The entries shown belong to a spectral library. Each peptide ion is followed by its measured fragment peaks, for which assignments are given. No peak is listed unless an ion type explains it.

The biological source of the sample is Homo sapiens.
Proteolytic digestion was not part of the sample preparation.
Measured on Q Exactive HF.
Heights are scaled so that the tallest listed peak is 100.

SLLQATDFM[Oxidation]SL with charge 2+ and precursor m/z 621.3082
86.097 : 100 "immonium L/I"
120.081 : 41 "immonium F"
201.124 : 33 "b2"
173.129 : 28 "a2"
219.134 : 24 "y2"
132.102 : 18 "y1"
101.072 : 12 "immonium Q"
366.171 : 6 "y3"
876.449 : 5 "b8"
314.208 : 5 "b3"
513.305 : 5 "b5"
729.381 : 5 "b7"
348.160 : 4 "y3-H2O"
442.267 : 4 "b4"
858.433 : 4 "b8-H2O"
Reliability: 99%